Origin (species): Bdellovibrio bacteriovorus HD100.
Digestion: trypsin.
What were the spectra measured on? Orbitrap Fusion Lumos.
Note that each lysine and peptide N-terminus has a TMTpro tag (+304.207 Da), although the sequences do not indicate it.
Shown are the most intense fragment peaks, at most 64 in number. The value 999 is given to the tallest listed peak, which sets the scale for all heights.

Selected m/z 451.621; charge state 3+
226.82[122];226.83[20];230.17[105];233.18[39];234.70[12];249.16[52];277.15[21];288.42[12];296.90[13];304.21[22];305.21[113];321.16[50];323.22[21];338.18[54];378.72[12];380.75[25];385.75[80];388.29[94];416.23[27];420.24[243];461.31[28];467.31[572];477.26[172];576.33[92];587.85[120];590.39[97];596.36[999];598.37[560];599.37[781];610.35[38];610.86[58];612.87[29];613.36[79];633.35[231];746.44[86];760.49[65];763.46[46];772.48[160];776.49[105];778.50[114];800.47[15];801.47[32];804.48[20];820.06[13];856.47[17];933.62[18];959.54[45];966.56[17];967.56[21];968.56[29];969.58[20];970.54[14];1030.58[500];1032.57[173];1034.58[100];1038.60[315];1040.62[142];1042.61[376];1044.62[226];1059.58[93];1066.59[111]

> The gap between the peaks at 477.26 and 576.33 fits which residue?
The step is 99.07; valine (V) has residue mass 99.07 and matches it.

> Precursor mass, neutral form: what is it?
1351.841 Da, which is the difference m/z − 1.00728 multiplied by 3.

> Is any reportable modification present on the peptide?
No modifications to list.

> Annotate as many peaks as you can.
y2²⁺ +KR = 304.21; y6 = 933.62; y6²⁺ = 467.31; b1 +D = 420.24; b2 +G = 477.26; b3 +V = 576.33; b4 +G = 633.35; b5 +I = 746.44; y2-NH3 = 590.39; y4-NH3 = 760.49; y4-NH3²⁺ = 380.75; whole tag = 305.21

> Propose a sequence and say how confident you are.
- DGVGIKR (0.95)